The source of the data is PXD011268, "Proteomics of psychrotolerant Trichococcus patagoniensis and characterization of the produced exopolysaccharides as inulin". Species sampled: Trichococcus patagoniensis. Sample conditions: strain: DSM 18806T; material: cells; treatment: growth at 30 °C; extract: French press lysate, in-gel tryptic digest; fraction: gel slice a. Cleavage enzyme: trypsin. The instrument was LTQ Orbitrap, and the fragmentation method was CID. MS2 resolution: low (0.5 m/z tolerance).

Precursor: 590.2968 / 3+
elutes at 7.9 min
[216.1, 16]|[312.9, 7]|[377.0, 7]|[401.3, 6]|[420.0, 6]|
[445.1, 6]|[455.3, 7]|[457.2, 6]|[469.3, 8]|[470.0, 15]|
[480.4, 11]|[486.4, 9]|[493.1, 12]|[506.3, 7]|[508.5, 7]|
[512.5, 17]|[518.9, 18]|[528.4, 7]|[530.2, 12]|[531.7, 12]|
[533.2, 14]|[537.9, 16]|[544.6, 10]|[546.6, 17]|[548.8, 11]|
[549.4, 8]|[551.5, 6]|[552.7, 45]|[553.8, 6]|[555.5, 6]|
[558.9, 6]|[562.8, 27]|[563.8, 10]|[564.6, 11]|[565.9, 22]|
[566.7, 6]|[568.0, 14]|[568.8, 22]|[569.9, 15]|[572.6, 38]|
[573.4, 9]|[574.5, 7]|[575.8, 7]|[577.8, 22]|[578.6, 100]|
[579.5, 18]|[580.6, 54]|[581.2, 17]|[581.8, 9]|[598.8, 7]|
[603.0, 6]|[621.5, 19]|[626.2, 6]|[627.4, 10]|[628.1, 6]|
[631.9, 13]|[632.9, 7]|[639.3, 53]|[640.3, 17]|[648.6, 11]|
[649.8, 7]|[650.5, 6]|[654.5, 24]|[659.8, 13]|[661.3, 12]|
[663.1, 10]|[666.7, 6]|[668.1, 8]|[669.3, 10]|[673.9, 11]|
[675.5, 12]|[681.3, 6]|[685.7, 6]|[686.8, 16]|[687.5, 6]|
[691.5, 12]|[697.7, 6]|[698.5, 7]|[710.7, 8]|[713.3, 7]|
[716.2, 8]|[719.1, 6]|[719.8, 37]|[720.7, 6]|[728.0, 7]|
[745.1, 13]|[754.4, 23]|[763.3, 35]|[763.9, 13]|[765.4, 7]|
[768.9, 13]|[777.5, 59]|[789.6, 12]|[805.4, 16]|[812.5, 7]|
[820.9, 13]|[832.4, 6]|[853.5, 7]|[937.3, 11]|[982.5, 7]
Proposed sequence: NTDMKNKPSNPSPNPK 99%
Molecular formula: C73H121N23O26S
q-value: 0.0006
Protein match: Translation initiation factor IF-2 (infB, A0A2T5IKA0)
Location: 97-112
Marked peaks:
777.5  y(14) 2+
639.3  y(6)
552.7  y(15) 3+
719.8  y(13) 2+
763.3  b(14) 2+
654.5  y(12) 2+
565.9  b(10) 2+
640.3  y(6) isotope
216.1  b(2)
937.3  y(9)
469.3  y(9) 2+
455.3  y(4)
832.4  b(7)